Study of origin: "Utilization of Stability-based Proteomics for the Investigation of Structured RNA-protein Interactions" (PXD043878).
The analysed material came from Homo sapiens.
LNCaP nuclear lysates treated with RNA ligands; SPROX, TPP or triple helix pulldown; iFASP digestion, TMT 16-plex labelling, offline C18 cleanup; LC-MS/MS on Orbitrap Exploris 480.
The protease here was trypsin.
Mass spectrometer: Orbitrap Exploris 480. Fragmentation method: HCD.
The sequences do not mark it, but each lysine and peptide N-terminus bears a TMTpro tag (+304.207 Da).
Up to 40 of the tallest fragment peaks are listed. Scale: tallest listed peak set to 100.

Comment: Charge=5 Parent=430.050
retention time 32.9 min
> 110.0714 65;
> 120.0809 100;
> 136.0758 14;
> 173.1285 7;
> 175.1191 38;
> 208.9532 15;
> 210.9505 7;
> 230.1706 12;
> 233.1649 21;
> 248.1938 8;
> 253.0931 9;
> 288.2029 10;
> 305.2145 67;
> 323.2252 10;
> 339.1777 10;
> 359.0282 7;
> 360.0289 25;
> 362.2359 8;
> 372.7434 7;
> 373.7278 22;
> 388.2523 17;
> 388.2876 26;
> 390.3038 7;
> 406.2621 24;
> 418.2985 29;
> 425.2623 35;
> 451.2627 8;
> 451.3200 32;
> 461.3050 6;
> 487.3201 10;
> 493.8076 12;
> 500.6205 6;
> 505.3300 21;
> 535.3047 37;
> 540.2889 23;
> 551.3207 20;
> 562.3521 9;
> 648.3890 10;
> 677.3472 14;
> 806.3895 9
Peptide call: TELFLKEHDHLR 99%
Modified residues: only the fixed ones
Molecular formula: C85[13C]14H158N22[15N]4O26
Monoisotopic mass: 2145.2192 Da
Explained intensity: 57%
Cleavages seen: 10 of 11
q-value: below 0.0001
Species: Homo sapiens
Neutral mass: 2145.214 Da
Residues whose order the peaks leave open: L5-K6
Identified fragments: 175.12 is y1+, 288.20 is y2+, 425.26 is y3+, 540.29 is y4+, 677.35 is y5+, 339.18 is y5++, 806.39 is y6+, 451.26 is y8+++, 406.26 is b1+, 535.30 is b2+, 648.39 is b3+, 253.09 is internal-HD, 562.35 is internal-KE, 110.07 is imm H, 120.08 is imm F, 305.21 is cleaved tag